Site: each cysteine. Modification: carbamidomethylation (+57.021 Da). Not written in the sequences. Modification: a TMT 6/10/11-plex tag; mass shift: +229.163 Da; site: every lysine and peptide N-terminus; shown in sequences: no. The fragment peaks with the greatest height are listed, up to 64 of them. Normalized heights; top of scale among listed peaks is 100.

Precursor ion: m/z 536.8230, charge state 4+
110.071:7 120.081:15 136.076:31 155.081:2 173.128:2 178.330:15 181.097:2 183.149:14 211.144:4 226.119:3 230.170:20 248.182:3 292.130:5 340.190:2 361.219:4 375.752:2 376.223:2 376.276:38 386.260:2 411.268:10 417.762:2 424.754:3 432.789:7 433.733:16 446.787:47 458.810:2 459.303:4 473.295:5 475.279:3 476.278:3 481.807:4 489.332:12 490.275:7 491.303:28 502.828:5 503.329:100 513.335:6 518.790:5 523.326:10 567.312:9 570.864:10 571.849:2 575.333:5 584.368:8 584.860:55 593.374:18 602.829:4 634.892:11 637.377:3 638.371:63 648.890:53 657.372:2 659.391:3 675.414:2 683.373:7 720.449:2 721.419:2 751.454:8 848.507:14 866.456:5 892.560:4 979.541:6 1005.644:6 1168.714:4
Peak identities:
376.276  y1
491.303  y2
638.371  y3
751.454  y4
848.507  y5
424.754  y5^2+
375.752  b2^2+
411.268  b3^2+
892.560  b4
446.787  b4^2+
1005.644  b5
503.329  b5^2+
1168.714  b6
584.860  b6^2+
648.890  b7^2+
473.295  y2-H2O
183.149  internal PL-CO
211.144  internal PL
226.119  internal QP
292.130  internal YQ
120.081  immonium F
136.076  immonium Y
230.170  whole tag
Peptide call: KYAALYQPLFDK
Posterior probability: 99%
Modifications: only the fixed ones
Elemental formula: C95[13C]12H165N18[15N]3O24
Calculated mass: 2143.2650 Da
Precursor mass error: -1.0 ppm
Explained intensity: 70%
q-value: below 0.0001

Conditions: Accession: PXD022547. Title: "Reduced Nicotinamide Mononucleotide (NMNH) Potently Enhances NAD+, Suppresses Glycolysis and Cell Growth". Biological source: Homo sapiens. The sample: material: cultured cells. The proteins were cleaved with trypsin. How were the spectra acquired? On Orbitrap Fusion Lumos, using HCD.